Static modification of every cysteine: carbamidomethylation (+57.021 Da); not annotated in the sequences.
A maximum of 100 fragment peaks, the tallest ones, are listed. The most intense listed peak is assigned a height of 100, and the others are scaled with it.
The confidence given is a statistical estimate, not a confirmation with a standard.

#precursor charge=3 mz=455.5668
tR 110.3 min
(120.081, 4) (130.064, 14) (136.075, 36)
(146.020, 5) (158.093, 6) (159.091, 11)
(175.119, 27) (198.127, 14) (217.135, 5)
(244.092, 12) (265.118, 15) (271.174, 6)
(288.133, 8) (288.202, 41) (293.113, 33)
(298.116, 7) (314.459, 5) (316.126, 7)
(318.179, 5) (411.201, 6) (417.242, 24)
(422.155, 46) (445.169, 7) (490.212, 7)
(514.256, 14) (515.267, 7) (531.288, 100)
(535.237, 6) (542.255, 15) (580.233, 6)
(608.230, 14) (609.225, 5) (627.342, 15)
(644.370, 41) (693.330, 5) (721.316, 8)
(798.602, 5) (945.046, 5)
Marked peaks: y1 +R = 175.119, y2 +I = 288.202, y3 +E = 417.242, y4 +N = 531.288, y5 +L = 644.370, b2 +YE = 293.113, b3 +E = 422.155, b4 +W = 608.230, b5 +L = 721.316, y1-NH3 = 158.093, y2-NH3 = 271.174, y4-NH3 = 514.256, y5-NH3 = 627.342, a2 = 265.118, int(NE) = 244.092, int(EW-CO) = 288.133, int(EW-H2O) = 298.116, int(EW) = 316.126, int(EEW) = 445.169, Y immonium = 136.075, W immonium = 159.091
Proposed sequence: YEEWLLNEIR (confident, 99%)
Modified residues: none | Mass error: +1.0 ppm | Bond coverage: 8 of 9 | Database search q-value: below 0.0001 | Measured neutral mass: 1363.679 Da | Termini: one end was not made by the enzyme

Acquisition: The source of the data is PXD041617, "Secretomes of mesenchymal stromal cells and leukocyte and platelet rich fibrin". The sample was sourced from Homo sapiens. Conditioned media (48 h supplement-free culture or L-PRF), 3 kDa ultrafiltration, BCA assay, 10 µg protein trypsin digested; 0.5 µg peptides on Ultimate 3000 nano-LC with Orbitrap Exploris 480, label-free quantitation. Sample conditions: material: L-PRF conditioned medium; extract: conditioned medium, 3 kDa ultrafiltration. Protein cleavage by trypsin. Spectra were acquired by HCD fragmentation.